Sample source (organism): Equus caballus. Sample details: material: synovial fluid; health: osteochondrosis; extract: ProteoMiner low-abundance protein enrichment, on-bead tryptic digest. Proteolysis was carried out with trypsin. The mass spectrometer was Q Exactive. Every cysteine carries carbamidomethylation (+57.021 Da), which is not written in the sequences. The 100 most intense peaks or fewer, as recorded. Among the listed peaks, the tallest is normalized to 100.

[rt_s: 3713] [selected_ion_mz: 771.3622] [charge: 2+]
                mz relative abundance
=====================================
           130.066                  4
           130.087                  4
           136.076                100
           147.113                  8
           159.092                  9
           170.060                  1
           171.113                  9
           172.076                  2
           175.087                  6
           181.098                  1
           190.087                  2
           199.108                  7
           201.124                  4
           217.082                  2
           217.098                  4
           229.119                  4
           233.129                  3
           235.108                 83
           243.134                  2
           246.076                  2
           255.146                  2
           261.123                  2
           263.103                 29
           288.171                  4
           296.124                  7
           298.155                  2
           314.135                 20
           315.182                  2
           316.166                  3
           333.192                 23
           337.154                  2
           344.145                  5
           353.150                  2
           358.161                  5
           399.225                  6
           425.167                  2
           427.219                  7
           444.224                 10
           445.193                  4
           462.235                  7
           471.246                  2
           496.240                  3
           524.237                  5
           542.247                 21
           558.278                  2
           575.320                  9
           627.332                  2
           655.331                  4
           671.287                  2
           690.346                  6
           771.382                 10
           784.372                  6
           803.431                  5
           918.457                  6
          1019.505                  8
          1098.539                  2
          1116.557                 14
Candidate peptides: {"DFYPTDIDIEWK": 0.99}
Monoisotopic mass: 1540.7086 Da
Error: +0.8 ppm
Cleavages seen: 10 of 11
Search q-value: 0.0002
Measured neutral mass: 1540.710 Da
Order not shown by the fragments: D1-F2
Assigned peaks:
y1-NH3	130.087
Y immonium	136.076
y1	147.113
W immonium	159.092
int PT-CO	171.113
int PT-H2O	181.098
int PT	199.108
int DI-CO	201.124
int TD	217.082
int DI	229.119
int YP-CO	233.129
a2	235.108
int IE	243.134
int YP	261.123
b2	263.103
int PTD-H2O	296.124
int PTD	314.135
y2-H2O	315.182
y2-NH3	316.166
y2	333.192
int DID	344.145
int DIE	358.161
int PTDI	427.219
y3-H2O	444.224
int TDID	445.193
y3	462.235
int IDIE	471.246
int PTDID	542.247
y4	575.320
int PTDIDI	655.331
y5	690.346
y6	803.431
y7	918.457
y8	1019.505
y9-H2O	1098.539
y9	1116.557